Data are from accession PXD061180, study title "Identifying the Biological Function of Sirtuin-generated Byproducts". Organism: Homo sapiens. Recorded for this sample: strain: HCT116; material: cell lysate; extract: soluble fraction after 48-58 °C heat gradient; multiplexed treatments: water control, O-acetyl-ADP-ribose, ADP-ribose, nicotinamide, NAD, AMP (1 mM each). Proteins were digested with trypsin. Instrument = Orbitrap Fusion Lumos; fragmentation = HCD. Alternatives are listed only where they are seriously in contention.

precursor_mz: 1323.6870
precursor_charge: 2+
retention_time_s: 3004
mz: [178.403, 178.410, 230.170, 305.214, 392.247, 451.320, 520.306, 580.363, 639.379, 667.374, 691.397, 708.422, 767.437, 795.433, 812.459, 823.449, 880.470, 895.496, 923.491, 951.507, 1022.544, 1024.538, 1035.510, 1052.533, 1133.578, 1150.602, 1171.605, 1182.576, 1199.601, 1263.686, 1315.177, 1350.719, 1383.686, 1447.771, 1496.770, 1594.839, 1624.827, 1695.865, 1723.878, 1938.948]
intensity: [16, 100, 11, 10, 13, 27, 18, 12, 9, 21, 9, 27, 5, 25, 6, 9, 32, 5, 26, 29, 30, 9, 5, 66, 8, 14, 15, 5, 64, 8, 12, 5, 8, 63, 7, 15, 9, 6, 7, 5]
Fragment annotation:
  305.214 intact tag
  392.247 b1
  451.320 y1
  520.306 b2
  580.363 y2
  639.379 a3
  667.374 b3
  691.397 y3-NH3
  708.422 y3
  767.437 a4
  795.433 b4
  823.449 y4
  880.470 y5
  895.496 a5
  923.491 b5
  951.507 y6
  1022.544 y7
  1024.538 a6
  1035.510 b6-NH3
  1052.533 b6
  1133.578 y8-NH3
  1150.602 y8
  1171.605 a7
  1182.576 b7-NH3
  1199.601 b7
  1263.686 y9
  1315.177 precursor-NH3^2
  1350.719 y10
  1383.686 b9
  1447.771 y11
  1496.770 b10
  1594.839 y12
  1624.827 b11
  1695.865 b12
  1723.878 y13
  1938.948 b15
Possible sequences:
1. [TMTpro]-SQFQQEFPSLQAAGDQEK[TMTpro] (almost certain, 99%)
Mods: a TMTpro tag on the N-terminus and a TMTpro tag on K18
Precursor error: +0.5 ppm
Share of listed intensity explained: 83%
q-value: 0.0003
Organism: Homo sapiens
Observed mass: 2645.359 Da
Termini: one end was not made by the enzyme
Residues whose order the peaks leave open: none